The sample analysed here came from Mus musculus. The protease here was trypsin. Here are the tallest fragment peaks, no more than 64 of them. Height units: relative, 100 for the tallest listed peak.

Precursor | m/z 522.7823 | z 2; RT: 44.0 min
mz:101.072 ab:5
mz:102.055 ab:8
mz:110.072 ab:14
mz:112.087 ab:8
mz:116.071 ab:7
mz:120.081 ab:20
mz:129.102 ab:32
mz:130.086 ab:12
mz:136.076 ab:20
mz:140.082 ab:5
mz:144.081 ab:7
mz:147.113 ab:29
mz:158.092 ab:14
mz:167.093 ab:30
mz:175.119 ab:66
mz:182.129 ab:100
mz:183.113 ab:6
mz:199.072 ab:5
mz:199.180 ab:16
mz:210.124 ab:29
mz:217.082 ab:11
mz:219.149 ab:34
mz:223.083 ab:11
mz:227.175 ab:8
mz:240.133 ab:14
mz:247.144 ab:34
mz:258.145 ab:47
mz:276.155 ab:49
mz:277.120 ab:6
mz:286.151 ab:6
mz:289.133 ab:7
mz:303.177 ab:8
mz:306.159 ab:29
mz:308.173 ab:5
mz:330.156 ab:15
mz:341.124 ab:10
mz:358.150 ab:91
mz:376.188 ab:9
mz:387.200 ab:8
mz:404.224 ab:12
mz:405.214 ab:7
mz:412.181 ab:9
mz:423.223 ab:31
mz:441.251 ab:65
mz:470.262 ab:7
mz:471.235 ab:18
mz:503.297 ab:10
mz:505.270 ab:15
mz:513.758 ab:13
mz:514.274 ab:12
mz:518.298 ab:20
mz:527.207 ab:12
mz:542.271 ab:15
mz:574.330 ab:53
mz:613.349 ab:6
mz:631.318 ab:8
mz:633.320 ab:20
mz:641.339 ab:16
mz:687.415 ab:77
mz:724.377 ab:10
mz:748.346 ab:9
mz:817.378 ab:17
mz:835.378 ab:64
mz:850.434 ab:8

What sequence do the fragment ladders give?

The precursor at m/z 522.7823, charge 2+, has a neutral mass of 1043.550 Da.

y series read C-terminus first; origin at water plus a proton (19.018):
y1 175.119: +156.101 = R
y2 303.177: +128.058 = Q
y3 404.224: +101.047 = T
y4 503.297: +99.073 = V
y5 574.330: +71.033 = A
y6 687.415: +113.085 = L/I
Step from the final y ion to the whole peptide (MH+): 357.14 = residues left unassigned

Stepping through the b ions from the N-terminus, beginning from a proton (1.007):
b? 358.150: +357.143 = residues left unassigned
b? 471.235: +113.085 = L/I
b? 542.271: +71.036 = A
b? 641.339: +99.068 = V
Gap from the last b ion to MH+ - H2O: 385.21 = residues left unassigned

Putting the steps together: [gap 357.143]LAVTQR. This is not a full sequence. L stands for leucine or isoleucine, which have the same mass.

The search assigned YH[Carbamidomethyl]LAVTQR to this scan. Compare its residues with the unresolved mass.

- YH[Carbamidomethyl]: calculated 357.144, observed 357.143
The whole peptide comes to 1043.551 Da, against 1043.550 measured.

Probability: 90%
Annotated peaks: b2 (358.150) | y6 (687.415) | y1 (175.119) | y7^2 (441.251) | y5 (574.330) | Y immonium (136.076) | b3 (471.235) | b5 (641.339) | a2 (330.156) | b4 (542.271) | H immonium (110.072) | y1-NH3 (158.092) | prec-NH3^2 (514.274) | y3 (404.224) | y4 (503.297) | b6-H2O (724.377) | R-NH3 immonium (112.087) | y2 (303.177) | y3-NH3 (387.200) | a5 (613.349) | y2-NH3 (286.151) | Q immonium (101.072)